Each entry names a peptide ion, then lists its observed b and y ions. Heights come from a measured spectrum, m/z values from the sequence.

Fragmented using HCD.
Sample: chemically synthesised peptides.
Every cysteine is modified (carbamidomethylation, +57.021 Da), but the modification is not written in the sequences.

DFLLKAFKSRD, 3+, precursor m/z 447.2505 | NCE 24
m=134.045;h=8 y1
m=253.140;h=7 y4++
m=263.103;h=136 b2
m=290.146;h=2 y2
m=309.186;h=2 b5++
m=326.674;h=14 y5++
m=344.705;h=1 b6++
m=362.193;h=22 y6++
m=376.187;h=26 b3
m=377.178;h=55 y3
m=418.239;h=3 b7++
m=426.240;h=143 y7++
m=482.782;h=380 y8++
m=489.271;h=5 b4
m=505.273;h=34 y4
m=539.324;h=1000 y9++
m=603.853;h=2 b10++
m=612.859;h=92 y10++
m=652.341;h=26 y5
m=688.403;h=8 b6
m=723.378;h=54 y6
m=835.471;h=4 b7
m=851.473;h=13 y7

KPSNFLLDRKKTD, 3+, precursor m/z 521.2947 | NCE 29
m=134.045;h=14 y1
m=157.097;h=6 b3++
m=226.155;h=28 b2
m=235.092;h=60 y2
m=324.195;h=59 y5++
m=363.187;h=28 y3
m=427.230;h=10 b4
m=438.251;h=17 y7++
m=491.282;h=12 y4
m=494.793;h=9 y8++
m=536.301;h=15 b9++
m=568.327;h=13 y9++
m=574.298;h=33 b5
m=600.348;h=137 b10++
m=625.349;h=36 y10++
m=647.383;h=35 y5
m=664.396;h=92 b11++
m=668.865;h=154 y11++
m=687.382;h=20 b6
m=717.391;h=1000 y12++
m=762.410;h=38 y6
m=875.495;h=61 y7
m=915.493;h=18 b8
m=988.579;h=28 y8
m=1071.595;h=16 b9
m=1135.647;h=12 y9

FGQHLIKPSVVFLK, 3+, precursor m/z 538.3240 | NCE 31
m=147.113;h=526 y1
m=205.097;h=131 b2
m=260.197;h=184 y2
m=333.156;h=64 b3
m=395.247;h=1000 y7++
m=407.265;h=240 y3
m=412.742;h=110 b7++
m=459.295;h=190 y8++
m=461.269;h=78 b8++
m=470.215;h=216 b4
m=504.785;h=24 b9++
m=506.334;h=208 y4
m=554.319;h=63 b10++
m=572.379;h=90 y10++
m=583.299;h=784 b5
m=603.853;h=144 b11++
m=605.402;h=153 y5
m=640.908;h=299 y11++
m=677.388;h=140 b12++
m=692.434;h=338 y6
m=696.383;h=867 b6
m=704.937;h=65 y12++
m=733.448;h=494 y13++
m=789.487;h=986 y7
m=824.478;h=117 b7
m=917.582;h=124 y8
m=1030.666;h=103 y9
m=1143.750;h=41 y10
m=1206.699;h=31 b11
m=1353.768;h=16 b12

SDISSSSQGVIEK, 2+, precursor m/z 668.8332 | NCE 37
m=147.113;h=283 y1
m=203.066;h=598 b2
m=276.155;h=357 y2
m=316.150;h=279 b3
m=389.239;h=688 y3
m=403.182;h=165 b4
m=488.308;h=132 y4
m=545.329;h=460 y5
m=673.388;h=134 y6
m=760.420;h=315 y7
m=847.452;h=396 y8
m=934.484;h=540 y9
m=1021.516;h=1000 y10
m=1134.600;h=71 y11

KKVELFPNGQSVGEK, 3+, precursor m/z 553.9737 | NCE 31
m=129.102;h=292 b2++
m=147.113;h=121 y1
m=257.197;h=66 b2
m=276.155;h=27 y2
m=299.700;h=14 b5++
m=324.172;h=9 y6++
m=333.177;h=216 y3
m=352.682;h=7 y7++
m=356.266;h=38 b3
m=373.234;h=123 b6++
m=421.760;h=55 b7++
m=432.245;h=87 y4
m=458.230;h=1000 y9++
m=478.782;h=25 b8++
m=485.308;h=77 b4
m=507.293;h=24 b9++
m=519.277;h=265 y5
m=531.764;h=74 y10++
m=598.392;h=219 b5
m=647.336;h=71 y6
m=704.357;h=353 y7
m=745.461;h=528 b6
m=757.404;h=23 b14++
m=766.409;h=10 y14++
m=818.400;h=319 y8
m=915.453;h=460 y9
m=956.556;h=16 b8
m=1013.578;h=8 b9
m=1062.521;h=9 y10

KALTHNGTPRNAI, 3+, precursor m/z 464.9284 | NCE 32
m=132.102;h=94 y1
m=200.139;h=21 b2
m=203.139;h=21 y2
m=276.169;h=169 b5++
m=285.672;h=95 y5++
m=313.223;h=16 b3
m=317.182;h=7 y3
m=333.190;h=139 b6++
m=336.195;h=9 y6++
m=361.701;h=133 b7++
m=412.225;h=120 b8++
m=414.271;h=43 b4
m=421.728;h=9 y8++
m=490.257;h=320 y9++
m=538.802;h=9 b10++
m=540.781;h=208 y10++
m=551.330;h=139 b5
m=570.336;h=1000 y5
m=595.823;h=26 b11++
m=597.323;h=222 y11++
m=631.342;h=66 b12++
m=632.841;h=704 y12++
m=671.383;h=117 y6
m=722.394;h=7 b7
m=728.405;h=426 y7
m=823.442;h=13 b8
m=842.448;h=354 y8
m=979.507;h=33 y9
m=1080.554;h=20 y10

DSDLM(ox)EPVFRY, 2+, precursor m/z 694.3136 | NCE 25
m=182.081;h=102 y1
m=203.066;h=69 b2
m=318.093;h=489 b3
m=338.182;h=259 y2
m=431.177;h=229 b4
m=479.229;h=79 y7++
m=485.251;h=195 y3
m=535.771;h=79 y8++
m=578.213;h=241 b5
m=593.284;h=69 y9++
m=603.777;h=64 b10++
m=681.372;h=1000 y5
m=707.255;h=177 b6
m=804.308;h=24 b7
m=810.414;h=667 y6
m=903.376;h=50 b8
m=957.450;h=645 y7
m=1050.445;h=45 b9
m=1070.534;h=81 y8
m=1185.561;h=61 y9

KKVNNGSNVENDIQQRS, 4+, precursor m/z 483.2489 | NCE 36
m=106.050;h=383 y1
m=129.102;h=813 b2++
m=257.197;h=49 b2
m=259.638;h=24 y4++
m=262.151;h=66 y2
m=316.180;h=18 y5++
m=356.266;h=26 b3
m=364.706;h=22 b7++
m=390.210;h=317 y3
m=421.728;h=253 b8++
m=433.881;h=20 b12+++
m=471.262;h=168 b9++
m=518.268;h=1000 y4
m=535.783;h=118 b10++
m=592.805;h=69 b11++
m=601.298;h=37 y16+++
m=631.352;h=154 y5
m=650.318;h=217 b12++
m=728.405;h=27 b7
m=746.379;h=66 y6
m=842.448;h=82 b8
m=860.422;h=87 y7
m=941.516;h=35 b9

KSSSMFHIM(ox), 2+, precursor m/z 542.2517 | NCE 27
m=166.053;h=315 y1
m=216.134;h=85 b2
m=279.137;h=277 y2
m=303.166;h=17 b3
m=403.187;h=342 b7++
m=416.196;h=180 y3
m=459.729;h=176 b8++
m=521.239;h=35 b5
m=563.265;h=97 y4
m=668.307;h=86 b6
m=694.305;h=65 y5
m=781.337;h=114 y6
m=805.366;h=411 b7
m=868.369;h=470 y7
m=918.450;h=206 b8
m=955.401;h=1000 y8